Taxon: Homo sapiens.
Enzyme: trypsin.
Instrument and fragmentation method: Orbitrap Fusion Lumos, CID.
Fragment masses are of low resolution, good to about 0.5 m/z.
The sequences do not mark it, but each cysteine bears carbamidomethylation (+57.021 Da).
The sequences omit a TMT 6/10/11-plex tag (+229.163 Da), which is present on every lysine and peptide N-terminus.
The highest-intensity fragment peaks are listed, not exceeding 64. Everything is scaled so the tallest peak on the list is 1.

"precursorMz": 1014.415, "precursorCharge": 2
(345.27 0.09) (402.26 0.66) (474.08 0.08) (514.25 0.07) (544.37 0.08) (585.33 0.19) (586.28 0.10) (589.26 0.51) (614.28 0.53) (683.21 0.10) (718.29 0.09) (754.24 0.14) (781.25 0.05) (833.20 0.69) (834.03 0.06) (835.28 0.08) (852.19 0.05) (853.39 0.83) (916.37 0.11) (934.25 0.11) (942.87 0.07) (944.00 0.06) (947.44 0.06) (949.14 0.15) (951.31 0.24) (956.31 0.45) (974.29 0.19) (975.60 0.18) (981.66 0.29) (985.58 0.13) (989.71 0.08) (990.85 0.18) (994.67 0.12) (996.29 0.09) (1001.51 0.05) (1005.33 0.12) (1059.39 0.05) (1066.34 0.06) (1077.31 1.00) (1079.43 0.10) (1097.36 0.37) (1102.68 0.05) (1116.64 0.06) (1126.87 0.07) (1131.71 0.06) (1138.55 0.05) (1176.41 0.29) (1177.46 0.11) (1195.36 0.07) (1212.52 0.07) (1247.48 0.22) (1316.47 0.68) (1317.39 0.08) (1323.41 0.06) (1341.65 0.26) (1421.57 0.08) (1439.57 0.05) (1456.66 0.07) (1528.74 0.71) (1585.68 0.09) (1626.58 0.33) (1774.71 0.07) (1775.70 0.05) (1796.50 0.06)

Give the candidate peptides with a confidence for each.
DEDEDEDVAS[+79.9663]PDGLGR (99%)

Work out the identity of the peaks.
402.26: y4
614.28: y6
781.25: y7
852.19: y8
951.31: y9
1066.34: y10
1195.36: y11
1439.57: y13
474.08: b2
589.26: b3
718.29: b4
833.20: b5
1077.31: b7
1176.41: b8
1247.48: b9
1626.58: b12
683.21: y7-H3PO4
754.24: y8-H3PO4
835.28: y8-NH3
853.39: y9-H3PO4
1097.36: y11-H3PO4
1212.52: y12-H3PO4
1341.65: y13-H3PO4
1421.57: y13-H2O
1456.66: y14-H3PO4
1059.39: b7-H2O
1316.47: b10-H3PO4
934.25: a6
345.27: y3 or b1
1585.68: y15-H3PO4 or b13-H3PO4
1005.33: prec-H2O++
834.03: b5 iso1
1317.39: b10-H3PO4 iso1